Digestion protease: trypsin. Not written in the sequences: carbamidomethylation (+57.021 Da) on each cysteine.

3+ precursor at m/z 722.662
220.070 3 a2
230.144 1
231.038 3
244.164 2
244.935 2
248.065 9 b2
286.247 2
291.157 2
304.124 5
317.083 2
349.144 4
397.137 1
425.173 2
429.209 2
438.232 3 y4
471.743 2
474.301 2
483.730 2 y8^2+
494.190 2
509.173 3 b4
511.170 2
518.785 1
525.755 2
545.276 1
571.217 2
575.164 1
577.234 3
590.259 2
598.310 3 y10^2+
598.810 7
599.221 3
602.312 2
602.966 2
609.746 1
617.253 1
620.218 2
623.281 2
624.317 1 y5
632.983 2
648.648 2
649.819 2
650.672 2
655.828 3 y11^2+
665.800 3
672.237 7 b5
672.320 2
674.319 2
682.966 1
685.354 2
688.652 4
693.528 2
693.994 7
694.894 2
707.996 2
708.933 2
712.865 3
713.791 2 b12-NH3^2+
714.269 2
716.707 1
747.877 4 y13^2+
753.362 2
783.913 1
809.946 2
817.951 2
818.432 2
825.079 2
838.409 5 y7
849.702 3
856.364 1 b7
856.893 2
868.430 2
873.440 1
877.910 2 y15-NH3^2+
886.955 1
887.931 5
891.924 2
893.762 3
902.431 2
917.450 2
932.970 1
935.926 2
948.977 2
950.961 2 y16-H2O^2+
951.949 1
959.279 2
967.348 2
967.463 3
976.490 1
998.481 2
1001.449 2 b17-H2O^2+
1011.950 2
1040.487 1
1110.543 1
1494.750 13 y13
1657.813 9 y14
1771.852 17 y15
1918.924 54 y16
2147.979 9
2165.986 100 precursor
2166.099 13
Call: SCFNYALDTKQDVWFGSK
Confidence: 99%
Chemical formula: C98H140N24O30S
Theoretical neutral mass: 2164.9888 Da
Matched intensity: 57%
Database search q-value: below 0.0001
Observed mass: 2164.964 Da
Residues the ladder does not order: S1-C2, A6-L7, T9-K10, D12-V13, F15-K18